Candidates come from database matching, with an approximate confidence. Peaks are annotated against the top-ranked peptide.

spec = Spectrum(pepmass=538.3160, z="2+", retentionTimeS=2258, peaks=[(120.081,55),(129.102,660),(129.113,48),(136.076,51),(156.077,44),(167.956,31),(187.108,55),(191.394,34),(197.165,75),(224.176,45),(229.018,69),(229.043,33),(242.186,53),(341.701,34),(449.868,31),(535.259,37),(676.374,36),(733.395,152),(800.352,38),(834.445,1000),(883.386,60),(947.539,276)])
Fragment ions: 129.113: imm R, 136.076: imm Y, 187.108: y2, 224.176: b2-H2O, 242.186: b2, 676.374: y6, 733.395: y7, 834.445: y8, 947.539: y9
Candidate peptides:
* KITGGYRLPA (0.99)
Chemical formula: C49H82N14O13
Mass error: -1.1 ppm
Explained intensity: 59%
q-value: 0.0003
Order not shown by the fragments: G5-L8, P9-A10

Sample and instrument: Sample source (organism): Homo sapiens. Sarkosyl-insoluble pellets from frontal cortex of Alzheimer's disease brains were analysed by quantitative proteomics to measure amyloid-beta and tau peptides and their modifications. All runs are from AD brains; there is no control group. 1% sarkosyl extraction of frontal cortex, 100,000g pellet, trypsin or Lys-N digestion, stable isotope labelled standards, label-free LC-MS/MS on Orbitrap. Sample conditions: material: frontal cortex; clinical group: Alzheimer's disease. For digestion, Lys-N was used. Instrument: Orbitrap Eclipse; fragmentation: HCD.